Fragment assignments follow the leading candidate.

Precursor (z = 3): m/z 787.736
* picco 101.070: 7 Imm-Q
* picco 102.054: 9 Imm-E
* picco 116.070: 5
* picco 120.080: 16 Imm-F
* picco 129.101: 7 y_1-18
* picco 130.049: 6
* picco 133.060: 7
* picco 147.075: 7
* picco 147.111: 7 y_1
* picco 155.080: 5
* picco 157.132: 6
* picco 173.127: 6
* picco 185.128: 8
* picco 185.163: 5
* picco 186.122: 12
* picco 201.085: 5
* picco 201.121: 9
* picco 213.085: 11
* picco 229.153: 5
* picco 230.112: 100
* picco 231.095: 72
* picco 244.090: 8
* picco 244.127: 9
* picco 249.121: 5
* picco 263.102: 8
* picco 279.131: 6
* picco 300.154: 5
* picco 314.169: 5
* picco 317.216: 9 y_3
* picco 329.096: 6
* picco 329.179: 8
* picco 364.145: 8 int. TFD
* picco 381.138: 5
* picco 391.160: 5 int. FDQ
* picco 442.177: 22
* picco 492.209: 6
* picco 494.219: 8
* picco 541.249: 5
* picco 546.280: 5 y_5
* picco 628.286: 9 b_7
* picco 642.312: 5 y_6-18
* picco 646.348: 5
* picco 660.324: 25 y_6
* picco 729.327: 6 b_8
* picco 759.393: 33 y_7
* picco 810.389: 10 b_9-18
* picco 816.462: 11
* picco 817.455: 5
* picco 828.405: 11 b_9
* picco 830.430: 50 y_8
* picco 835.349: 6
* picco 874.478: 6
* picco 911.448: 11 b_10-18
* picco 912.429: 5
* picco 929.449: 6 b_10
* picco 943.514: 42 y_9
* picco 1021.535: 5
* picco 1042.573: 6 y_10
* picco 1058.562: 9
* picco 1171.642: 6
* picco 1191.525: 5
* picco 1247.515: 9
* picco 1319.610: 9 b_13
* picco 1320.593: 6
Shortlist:
- LGAEAGETVTFDQVLAVNNDGLK - 99%
Bond coverage: 12 of 22
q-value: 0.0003
Protein's organism: Blautia producta
Observed mass: 2360.186 Da
Stretches of unproven order: L1-E7, F11-Q13, N19-D20, G21-L22

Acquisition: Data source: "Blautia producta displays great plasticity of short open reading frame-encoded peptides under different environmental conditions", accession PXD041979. The sample is from Blautia producta ATCC 27340 = DSM 2950. The sample: strain: DSM 2950; genome: CP039126; material: cells; time: exponential phase; medium: YCFA; extract: low-molecular-weight fraction, basic depletion (ACN/TEAB). Digestion of the proteins employed trypsin. Fragmentation | HCD.